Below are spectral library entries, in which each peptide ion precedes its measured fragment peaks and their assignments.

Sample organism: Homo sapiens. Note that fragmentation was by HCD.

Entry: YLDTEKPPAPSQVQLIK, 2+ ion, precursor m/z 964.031
```text
- mz:129.103, rel:253, id:y1-H2O
- mz:130.066, rel:51
- mz:130.087, rel:74, id:y1-NH3
- mz:136.076, rel:224, id:immonium Y
- mz:147.113, rel:66, id:y1
- mz:159.092, rel:133
- mz:185.093, rel:79, id:int PS
- mz:186.129, rel:64
- mz:187.088, rel:54
- mz:199.072, rel:68, id:int DT-H2O
- mz:213.140, rel:44
- mz:217.083, rel:88, id:int DT
- mz:228.135, rel:40, id:int QV
- mz:240.135, rel:156
- mz:241.135, rel:158
- mz:249.161, rel:218, id:a2
- mz:258.163, rel:177
- mz:266.151, rel:56, id:int PPA
- mz:277.156, rel:127, id:b2
- mz:286.156, rel:91
- mz:293.115, rel:51
- mz:312.158, rel:47
- mz:313.152, rel:41, id:int PSQ
- mz:328.115, rel:135, id:int DTE-H2O
- mz:333.181, rel:52
- mz:346.127, rel:70, id:int DTE
- mz:352.166, rel:50
- mz:390.199, rel:98
- mz:392.183, rel:138, id:b3
- mz:441.198, rel:42
- mz:461.238, rel:125
- mz:475.222, rel:68, id:b4-H2O
- mz:491.179, rel:40
- mz:493.230, rel:78, id:b4
- mz:509.190, rel:56
- mz:540.279, rel:44, id:int PSQVQ
- mz:589.351, rel:99, id:y11^2+
- mz:594.280, rel:40, id:a5
- mz:604.264, rel:134, id:b5-H2O
- mz:622.274, rel:111, id:b5
- mz:653.370, rel:56
- mz:661.358, rel:74
- mz:677.364, rel:93
- mz:766.450, rel:47
- mz:776.375, rel:45
- mz:805.427, rel:84
- mz:847.427, rel:40, id:b7
- mz:912.555, rel:164, id:y8
- mz:918.510, rel:96
- mz:939.447, rel:80
- mz:983.598, rel:69, id:y9
- mz:999.525, rel:63
- mz:1015.528, rel:63
- mz:1031.589, rel:151
- mz:1049.609, rel:44
- mz:1054.477, rel:101
- mz:1080.646, rel:124, id:y10
- mz:1159.674, rel:54
- mz:1160.695, rel:42
- mz:1167.565, rel:96
- mz:1177.699, rel:999, id:y11
- mz:1305.803, rel:58, id:y12
- mz:1348.694, rel:42
- mz:1367.664, rel:50
```
Posterior probability: 99%

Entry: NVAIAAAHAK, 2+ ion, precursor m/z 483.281
```text
- mz:110.072, rel:96, id:immonium H
- mz:111.044, rel:35
- mz:127.086, rel:42
- mz:129.054, rel:46
- mz:129.102, rel:40, id:y1-H2O
- mz:141.102, rel:57
- mz:157.133, rel:20, id:int AI-CO
- mz:169.097, rel:117
- mz:173.128, rel:18
- mz:175.119, rel:97
- mz:185.128, rel:16, id:int AI
- mz:186.124, rel:701, id:a2
- mz:201.124, rel:17, id:y2-NH3
- mz:206.127, rel:43
- mz:209.103, rel:65, id:int AH
- mz:214.118, rel:361, id:b2
- mz:226.120, rel:18
- mz:253.141, rel:999
- mz:255.169, rel:42
- mz:256.649, rel:16
- mz:257.156, rel:17
- mz:268.128, rel:34, id:b3-NH3
- mz:274.187, rel:91
- mz:280.142, rel:29, id:int AAH
- mz:285.155, rel:294, id:b3
- mz:305.991, rel:15
- mz:308.972, rel:50
- mz:341.205, rel:17, id:y7^2+
- mz:351.177, rel:64, id:int AAAH
- mz:355.208, rel:117, id:y3
- mz:380.936, rel:20
- mz:398.239, rel:31, id:b4
- mz:411.245, rel:54
- mz:411.889, rel:35
- mz:412.225, rel:38
- mz:422.213, rel:63
- mz:426.246, rel:61, id:y4
- mz:464.260, rel:35
- mz:474.227, rel:15
- mz:474.755, rel:41
- mz:479.238, rel:29
- mz:479.576, rel:64
- mz:479.908, rel:39
- mz:497.285, rel:115, id:y5
- mz:507.303, rel:19
- mz:512.293, rel:39
- mz:517.256, rel:19
- mz:517.592, rel:37
- mz:535.299, rel:108
- mz:555.597, rel:63
- mz:555.933, rel:62
- mz:556.266, rel:32
- mz:568.319, rel:355, id:y6
- mz:594.275, rel:42
- mz:606.337, rel:78
- mz:608.815, rel:19
- mz:632.618, rel:74
- mz:632.952, rel:41
- mz:633.283, rel:15
- mz:675.324, rel:16
- mz:681.403, rel:265, id:y7
- mz:752.440, rel:733, id:y8
- mz:790.334, rel:15
- mz:861.487, rel:69
```
Posterior probability: 99%

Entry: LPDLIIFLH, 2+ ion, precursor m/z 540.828
```text
- mz:110.072, rel:310, id:immonium H
- mz:115.347, rel:22
- mz:156.077, rel:999, id:y1
- mz:158.856, rel:31
- mz:183.150, rel:212, id:a2
- mz:185.092, rel:89, id:int PD-CO
- mz:186.184, rel:41
- mz:201.124, rel:36
- mz:211.144, rel:72, id:b2
- mz:213.087, rel:647, id:int PD
- mz:226.488, rel:34
- mz:227.176, rel:54, id:int LI
- mz:244.911, rel:48
- mz:253.143, rel:60
- mz:256.003, rel:85
- mz:261.160, rel:81, id:int IF
- mz:269.160, rel:352, id:y2
- mz:284.009, rel:450
- mz:301.059, rel:65
- mz:315.041, rel:102
- mz:326.171, rel:702, id:b3
- mz:342.202, rel:78, id:int DLI
- mz:374.244, rel:66, id:int IIF
- mz:393.245, rel:55
- mz:411.258, rel:209, id:a4
- mz:416.231, rel:459, id:y3
- mz:419.037, rel:58
- mz:439.255, rel:314, id:b4
- mz:454.974, rel:172
- mz:464.957, rel:96
- mz:481.817, rel:84
- mz:484.284, rel:672, id:y8^2+
- mz:487.327, rel:81, id:int LIIF
- mz:529.313, rel:532, id:y4
- mz:552.338, rel:81, id:b5
- mz:602.359, rel:87
- mz:639.430, rel:57
- mz:642.396, rel:329, id:y5
- mz:699.413, rel:110
- mz:755.479, rel:259, id:y6
- mz:812.490, rel:57, id:b7
- mz:870.512, rel:438, id:y7
- mz:871.501, rel:70
- mz:967.563, rel:174, id:y8
```
Posterior probability: 99%

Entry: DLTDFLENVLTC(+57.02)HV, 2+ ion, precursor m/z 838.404
```text
- mz:120.081, rel:320, id:immonium F
- mz:136.076, rel:45
- mz:183.113, rel:51
- mz:201.124, rel:999, id:a2
- mz:214.119, rel:44, id:int NV
- mz:215.139, rel:53, id:int LT
- mz:217.082, rel:128, id:int TD
- mz:229.119, rel:509, id:b2
- mz:233.165, rel:60, id:int FL-CO
- mz:235.109, rel:83, id:int DF-CO
- mz:237.135, rel:52, id:y2-H2O
- mz:243.135, rel:52, id:int LE
- mz:244.093, rel:42, id:int EN
- mz:255.145, rel:619, id:y2
- mz:261.159, rel:81, id:int FL
- mz:263.103, rel:97, id:int DF
- mz:284.161, rel:68
- mz:297.155, rel:53
- mz:298.097, rel:134, id:int C(+57.02)H
- mz:303.170, rel:53
- mz:312.155, rel:139, id:b3-H2O
- mz:330.168, rel:146, id:b3
- mz:331.166, rel:84
- mz:340.150, rel:38
- mz:343.162, rel:46, id:int ENV
- mz:357.175, rel:58, id:int LEN
- mz:364.151, rel:159, id:int TDF
- mz:376.188, rel:72, id:int DFL
- mz:399.144, rel:118, id:int TC(+57.02)H
- mz:415.176, rel:366, id:y3
- mz:427.184, rel:128, id:b4-H2O
- mz:432.213, rel:47
- mz:445.193, rel:185, id:b4
- mz:456.244, rel:67, id:int LENV
- mz:459.222, rel:50
- mz:477.235, rel:67, id:int LTDF
- mz:479.179, rel:58
- mz:487.221, rel:40
- mz:505.229, rel:39, id:int DFLE
- mz:512.227, rel:58, id:int LTC(+57.02)H
- mz:516.223, rel:555, id:y4
- mz:546.258, rel:59
- mz:547.243, rel:57
- mz:564.265, rel:74, id:a5
- mz:574.249, rel:100, id:b5-H2O
- mz:592.260, rel:117, id:b5
- mz:603.314, rel:44
- mz:611.295, rel:110, id:y5-H2O
- mz:629.308, rel:429, id:y5
- mz:718.346, rel:47
- mz:728.376, rel:160, id:y6
- mz:816.378, rel:39, id:b7-H2O
- mz:826.394, rel:52
- mz:842.420, rel:253, id:y7
- mz:854.386, rel:39
- mz:953.452, rel:119, id:y8-H2O
- mz:971.463, rel:353, id:y8
- mz:1040.598, rel:43
- mz:1047.499, rel:41, id:b9
- mz:1066.540, rel:41, id:y9-H2O
- mz:1084.547, rel:281, id:y9
- mz:1231.610, rel:162, id:y10
- mz:1346.643, rel:130, id:y11
- mz:1447.693, rel:66, id:y12
```
Posterior probability: 99%